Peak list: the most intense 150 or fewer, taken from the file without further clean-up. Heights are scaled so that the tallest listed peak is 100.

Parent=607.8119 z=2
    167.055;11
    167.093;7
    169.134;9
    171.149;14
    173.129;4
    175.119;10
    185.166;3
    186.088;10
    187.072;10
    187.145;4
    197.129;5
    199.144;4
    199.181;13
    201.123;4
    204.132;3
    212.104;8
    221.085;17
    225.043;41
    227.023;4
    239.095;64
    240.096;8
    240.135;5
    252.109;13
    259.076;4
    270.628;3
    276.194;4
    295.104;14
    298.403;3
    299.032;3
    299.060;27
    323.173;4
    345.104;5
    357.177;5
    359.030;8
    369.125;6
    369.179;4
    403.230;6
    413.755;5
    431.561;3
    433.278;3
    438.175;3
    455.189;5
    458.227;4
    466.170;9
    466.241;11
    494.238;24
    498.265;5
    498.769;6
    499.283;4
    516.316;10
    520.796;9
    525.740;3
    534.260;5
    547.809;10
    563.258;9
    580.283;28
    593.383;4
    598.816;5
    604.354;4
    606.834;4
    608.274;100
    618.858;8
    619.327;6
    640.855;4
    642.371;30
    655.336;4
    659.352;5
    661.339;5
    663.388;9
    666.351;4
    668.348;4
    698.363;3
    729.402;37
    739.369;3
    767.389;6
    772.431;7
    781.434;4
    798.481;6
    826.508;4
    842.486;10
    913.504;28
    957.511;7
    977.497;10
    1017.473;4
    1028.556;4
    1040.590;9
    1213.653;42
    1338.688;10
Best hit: ADADLSPWLAR
Probability: 90%
Modified residues: none
Monoisotopic mass: 1213.6091 Da
Mass error: +0.1 ppm
Bonds covered: 6 of 10
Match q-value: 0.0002
Measured neutral mass: 1213.609 Da
Residues the ladder does not order: A1-D2, P7-A10
Peaks accounted for: 175.119 = y1; 187.072 = b2; 642.371 = y5; 729.402 = y6; 842.486 = y7; 957.511 = y8; 1028.556 = y9

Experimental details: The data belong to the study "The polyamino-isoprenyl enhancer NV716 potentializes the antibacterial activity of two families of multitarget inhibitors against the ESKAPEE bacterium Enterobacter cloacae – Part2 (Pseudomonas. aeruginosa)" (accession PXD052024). Organism(s): Pseudomonas aeruginosa BWHPSA046. Sample conditions: strain: PAO1; material: total cell lysate; extract: streptavidin enrichment of desthiobiotin-clicked proteins. The protein sample was treated with trypsin for digestion. Instrument = Q Exactive Plus. Where isotope peaks gave a fragment's charge, it was converted to its singly charged m/z.